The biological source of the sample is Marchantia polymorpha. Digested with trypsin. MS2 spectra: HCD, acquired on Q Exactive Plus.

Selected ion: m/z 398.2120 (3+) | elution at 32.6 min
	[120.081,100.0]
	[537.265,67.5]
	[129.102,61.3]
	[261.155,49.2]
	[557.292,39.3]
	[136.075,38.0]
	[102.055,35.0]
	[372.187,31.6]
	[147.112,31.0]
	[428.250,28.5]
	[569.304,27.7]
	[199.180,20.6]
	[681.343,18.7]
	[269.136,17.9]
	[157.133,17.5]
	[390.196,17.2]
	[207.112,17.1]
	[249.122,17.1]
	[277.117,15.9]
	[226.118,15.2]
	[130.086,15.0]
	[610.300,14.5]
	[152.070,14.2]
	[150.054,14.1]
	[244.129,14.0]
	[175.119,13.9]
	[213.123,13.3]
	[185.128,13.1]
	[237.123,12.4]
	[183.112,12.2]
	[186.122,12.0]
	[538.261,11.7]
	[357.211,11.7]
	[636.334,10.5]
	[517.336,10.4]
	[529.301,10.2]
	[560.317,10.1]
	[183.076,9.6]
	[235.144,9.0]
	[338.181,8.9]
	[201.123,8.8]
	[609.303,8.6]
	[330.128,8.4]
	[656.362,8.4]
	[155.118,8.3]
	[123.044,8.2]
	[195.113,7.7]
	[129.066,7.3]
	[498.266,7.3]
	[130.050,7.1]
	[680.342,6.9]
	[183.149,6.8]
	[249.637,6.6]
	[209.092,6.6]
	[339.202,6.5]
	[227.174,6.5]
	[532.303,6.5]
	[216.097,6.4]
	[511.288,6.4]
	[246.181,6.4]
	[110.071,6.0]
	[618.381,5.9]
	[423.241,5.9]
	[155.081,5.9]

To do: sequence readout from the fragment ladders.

Precursor at m/z 398.2120 and 3+, hence neutral mass 1191.614 Da.

y fragments, read from the C-terminus, starting with one water and one proton (19.018):
y1 147.112: +128.094 = K
y2 261.155: +114.043 = N
y3 390.196: +129.041 = E
y4 537.265: +147.069 = F
y5 636.334: +99.069 = V
From the last y ion to the whole peptide (MH+): 556.29 = unidentified residues

Stepping through the b ions from the N-terminus, beginning from a proton (1.007):
b? 357.211: +356.204 = unidentified residues
b? 428.250: +71.039 = A
b? 557.292: +129.042 = E
b? 656.362: +99.070 = V

Reading, N- to C-terminus: {356.204}AEVFENK (unresolved stretches are given as masses).

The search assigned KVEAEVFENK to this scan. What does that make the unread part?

356.204 = KVE (calculated 356.206)
Its calculated mass is 1191.614 Da, and the precursor gives 1191.614.

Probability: 99%
What each peak is:
immonium F 120.081
y4 537.265
y1-H2O 129.102
y2 261.155
b5 557.292
immonium E 102.055
y3-H2O 372.187
y1 147.112
b4 428.250
y4 2+ 269.136
y3 390.196
internal FE-CO 249.122
internal FE 277.117
y1-NH3 130.086
y2-NH3 244.129
b3 357.211
y5 636.334
internal EAE 330.128
b6 656.362
b3-H2O 339.202